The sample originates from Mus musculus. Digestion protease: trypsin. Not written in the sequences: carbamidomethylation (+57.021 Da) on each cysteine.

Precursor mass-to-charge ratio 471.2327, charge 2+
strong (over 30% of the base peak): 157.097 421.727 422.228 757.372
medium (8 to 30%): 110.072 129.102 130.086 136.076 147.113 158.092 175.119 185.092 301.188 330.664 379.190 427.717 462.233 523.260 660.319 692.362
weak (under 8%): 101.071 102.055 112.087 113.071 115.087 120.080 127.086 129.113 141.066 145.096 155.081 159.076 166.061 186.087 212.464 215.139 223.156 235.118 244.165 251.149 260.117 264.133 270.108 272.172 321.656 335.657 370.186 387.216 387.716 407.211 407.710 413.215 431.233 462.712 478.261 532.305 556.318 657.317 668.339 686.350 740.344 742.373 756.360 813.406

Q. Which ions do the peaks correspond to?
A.
m/z 175.119: y1 +R
m/z 523.260: y4 +SNF
m/z 660.319: y5 +H
m/z 330.664: y5^2
m/z 757.372: y6 +P
m/z 379.190: y6^2
m/z 427.717: y7^2 +P
m/z 185.092: b2 +SP
m/z 158.092: y1-NH3
m/z 321.656: y5-H2O^2
m/z 740.344: y6-NH3
m/z 370.186: y6-H2O^2
m/z 264.133: b3-H2O
m/z 157.097: a2
m/z 235.118: internal PH
m/z 110.072: immonium H
m/z 112.087: immonium R-NH3
m/z 120.080: immonium F
m/z 129.113: immonium R

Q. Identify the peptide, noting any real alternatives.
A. SPPHSNFR, high

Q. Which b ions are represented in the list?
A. b2.

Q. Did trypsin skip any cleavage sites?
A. It has none.

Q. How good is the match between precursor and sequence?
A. Calc. m/z 471.2330, error -0.7 ppm.

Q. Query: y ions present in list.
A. y1, y4, y5, y6 and y7.